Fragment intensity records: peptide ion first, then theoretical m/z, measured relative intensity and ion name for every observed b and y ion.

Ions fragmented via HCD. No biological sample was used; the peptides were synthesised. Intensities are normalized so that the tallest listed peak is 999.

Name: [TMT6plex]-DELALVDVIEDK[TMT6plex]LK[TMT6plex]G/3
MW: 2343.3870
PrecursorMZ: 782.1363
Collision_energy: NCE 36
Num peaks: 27
345.197 290 b1
433.297 190 y2
452.323 999 y4^2
474.240 360 b2
509.837 300 y5^2
546.381 150 y3
574.358 170 y6^2
587.324 310 b3
630.900 150 y7^2
658.361 470 b4
680.434 599 y8^2
737.948 150 y9^2
771.445 470 b5
787.482 120 y10^2
844.024 120 y11^2
870.513 190 b6
879.542 130 y12^2
900.014 170 b12^2
903.639 60 y4
936.085 140 y13^2
985.540 529 b7
1000.606 110 y14^2
1018.666 130 y5
1084.609 160 b8
1147.709 200 y6
1260.793 110 y7
1441.762 80 b11

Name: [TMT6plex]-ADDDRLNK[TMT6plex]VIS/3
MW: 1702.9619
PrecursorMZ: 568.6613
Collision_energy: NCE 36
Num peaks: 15
219.134 20 y2
301.207 40 b1
401.698 80 b5^2
416.234 140 b2
515.262 10 b7^2
529.848 270 y7^2
531.261 669 b3
587.361 999 y8^2
644.875 130 y9^2
646.288 130 b4
675.460 20 y4
693.891 10 b8^2
702.388 20 y10^2
743.425 20 b9^2
902.587 30 y6

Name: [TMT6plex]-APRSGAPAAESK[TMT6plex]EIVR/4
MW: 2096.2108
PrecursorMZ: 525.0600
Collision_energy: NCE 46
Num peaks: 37
175.119 999 y1
274.187 90 y2
277.684 200 b3^2
301.207 519 b1
321.200 30 b4^2
349.711 60 b5^2
385.230 230 b6^2
387.271 210 y3
411.245 10 y9^3
433.756 80 b7^2
437.290 20 y5^2
443.596 30 y10^3
469.274 320 b8^2
480.806 150 y6^2
504.793 250 b9^2
515.293 20 y13^3
516.314 130 y4
527.975 180 b12^3
545.327 50 y7^2
569.314 240 b10^2
570.990 410 b13^3
580.845 230 y8^2
599.678 120 y15^3
608.684 50 b14^3
612.830 80 b11^2
616.364 240 y9^2
641.707 100 b15^3
664.890 310 y10^2
698.415 30 b5
700.409 40 y11^2
728.920 30 y12^2
769.452 40 b6
772.436 70 y13^2
855.981 30 b13^2
937.542 20 b8
960.604 20 y6
1137.621 20 b10

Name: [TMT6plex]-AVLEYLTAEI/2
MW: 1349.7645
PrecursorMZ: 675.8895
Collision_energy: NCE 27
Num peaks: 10
132.102 106 y1
261.145 191 y2
332.182 170 y3
433.229 170 y4
642.402 617 b4
805.466 999 b5
918.550 744 b6
1019.597 489 b7
1090.635 298 b8
1219.677 149 b9